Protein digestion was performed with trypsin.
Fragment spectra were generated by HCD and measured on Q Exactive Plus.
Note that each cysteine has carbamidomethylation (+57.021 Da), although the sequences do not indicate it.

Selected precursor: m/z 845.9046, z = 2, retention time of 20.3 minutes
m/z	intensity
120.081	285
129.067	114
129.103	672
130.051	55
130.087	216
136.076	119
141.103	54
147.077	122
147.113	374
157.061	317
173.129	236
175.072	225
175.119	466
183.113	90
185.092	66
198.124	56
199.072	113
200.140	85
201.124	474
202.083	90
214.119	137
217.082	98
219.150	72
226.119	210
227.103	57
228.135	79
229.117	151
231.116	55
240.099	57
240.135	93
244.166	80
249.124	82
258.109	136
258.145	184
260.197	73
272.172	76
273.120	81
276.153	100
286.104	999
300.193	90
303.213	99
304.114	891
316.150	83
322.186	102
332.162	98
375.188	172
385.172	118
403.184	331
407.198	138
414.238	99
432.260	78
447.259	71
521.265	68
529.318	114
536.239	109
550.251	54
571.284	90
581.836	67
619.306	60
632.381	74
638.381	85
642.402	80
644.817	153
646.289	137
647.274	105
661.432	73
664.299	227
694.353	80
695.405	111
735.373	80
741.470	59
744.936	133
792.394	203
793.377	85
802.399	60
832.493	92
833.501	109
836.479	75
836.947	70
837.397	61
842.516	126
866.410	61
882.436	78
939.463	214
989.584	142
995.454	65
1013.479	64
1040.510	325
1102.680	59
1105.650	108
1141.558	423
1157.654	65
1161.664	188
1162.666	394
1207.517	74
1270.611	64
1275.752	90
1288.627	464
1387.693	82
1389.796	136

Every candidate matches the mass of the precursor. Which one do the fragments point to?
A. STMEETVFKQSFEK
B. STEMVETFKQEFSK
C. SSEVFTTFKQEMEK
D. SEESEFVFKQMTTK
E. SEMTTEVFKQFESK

C, which is SSEVFTTFKQEMEK.

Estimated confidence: 0.99
Matched peaks: 286.104 b3-H2O, 304.114 b3, 129.103 y1-H2O, 1288.627 y10, 1141.558 y9, 147.113 y1, 403.184 b4, 1040.510 y8, 157.061 b2-H2O, 120.081 Imm-F, 664.299 y5, 175.072 b2, 130.087 y1-NH3, 939.463 y7, 792.394 y6, 258.145 y2-H2O, 375.188 a4, 644.817 y10^2+, 229.117 int(EV), 407.198 y3, 646.289 y5-H2O, 258.109 int(QE), 147.077 a2, 385.172 b4-H2O, 199.072 int(SE-H2O), 536.239 y4, 647.274 y5-NH3, 276.153 y2, 217.082 int(SE), 571.284 y9^2+, 793.377 y13-H2O^2+, 316.150 int(SEV), 249.124 int(FT), 1387.693 y11, 694.353 y11^2+, 1270.611 y10-H2O, 837.397 p-NH3^2+, 240.099 int(QE-H2O), 550.251 b5
Probable second peptide in the scan: SLVNLGGSKSISISVAR [z=2] - 175.119 y1, 201.124 b2, 300.193 b3, 414.238 b4, 432.260 y4, 832.493 y8, 1161.664 y12